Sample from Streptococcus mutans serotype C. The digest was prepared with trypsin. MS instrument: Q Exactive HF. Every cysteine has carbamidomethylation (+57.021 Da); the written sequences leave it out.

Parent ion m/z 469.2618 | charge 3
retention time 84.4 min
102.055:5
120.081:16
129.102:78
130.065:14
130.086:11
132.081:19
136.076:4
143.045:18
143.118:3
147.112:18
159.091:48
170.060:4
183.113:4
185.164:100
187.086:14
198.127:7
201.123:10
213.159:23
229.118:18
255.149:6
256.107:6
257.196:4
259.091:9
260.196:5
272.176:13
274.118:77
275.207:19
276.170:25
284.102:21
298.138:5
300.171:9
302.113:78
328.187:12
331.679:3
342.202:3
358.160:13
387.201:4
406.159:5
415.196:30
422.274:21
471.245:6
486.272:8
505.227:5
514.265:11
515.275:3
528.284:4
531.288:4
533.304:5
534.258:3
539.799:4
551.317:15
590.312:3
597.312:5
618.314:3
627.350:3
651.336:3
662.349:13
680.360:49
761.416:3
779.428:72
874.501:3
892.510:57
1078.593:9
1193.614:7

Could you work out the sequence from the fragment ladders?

The 3+ precursor at m/z 469.2618 corresponds to a neutral mass of 1404.764 Da.

The y series goes from the C-terminus, and its starting value is water plus a proton (19.018):
y1 147.112: +128.094 = K
y2 275.207: +128.095 = K
y3 422.274: +147.067 = F
y4 551.317: +129.043 = E
y5 680.360: +129.043 = E
y6 779.428: +99.068 = V
y7 892.510: +113.082 = L/I
y8 1078.593: +186.083 = W
y9 1193.614: +115.021 = D
End of the y ladder to MH+: 212.16 = a gap consistent with L/I + V

In the b series, reading runs from the N-terminus and begins at a proton (1.007):
b2 213.159: +212.152 = a gap consistent with L/I + V
b3 328.187: +115.028 = D
b4 514.265: +186.078 = W
b5 627.350: +113.085 = L/I

Reading, N- to C-terminus: [212.152]DWLVEEFKK (unresolved stretches are given as masses). Mass does not tell L from I, so L stands for either.

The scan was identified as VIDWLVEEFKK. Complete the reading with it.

- VI: calculated 212.152, observed 212.152
Calculated mass 1404.765 Da; observed 1404.764 Da.

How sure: almost certain, 99%
Ions assigned: 185.164 is a2, 302.113 is internal DW, 129.102 is y1-H2O, 274.118 is internal DW-CO, 779.428 is y6, 892.510 is y7, 680.360 is y5, 159.091 is W immonium, 415.196 is internal IDW, 276.170 is internal FK, 213.159 is b2, 422.274 is y3, 275.207 is y2, 147.112 is y1, 229.118 is internal ID, 120.081 is F immonium, 551.317 is y4, 272.176 is internal WL-CO, 662.349 is y5-H2O, 358.160 is internal VEE, 328.187 is b3, 514.265 is b4, 130.086 is y1-NH3, 201.123 is internal ID-CO, 300.171 is internal WL, 259.091 is internal EE, 1078.593 is y8, 486.272 is a4, 1193.614 is y9, 471.245 is internal LVEE, 533.304 is y4-H2O, 102.055 is E immonium, 505.227 is internal VEEF, 406.159 is internal EEF, 597.312 is y9^2, 528.284 is internal IDWL, 257.196 is y2-H2O, 531.288 is y8-NH3^2, 539.799 is y8^2, 534.258 is internal EEFK, 627.350 is b5, 331.679 is y5-H2O^2, 342.202 is internal LVE, 874.501 is y7-H2O, 761.416 is y6-H2O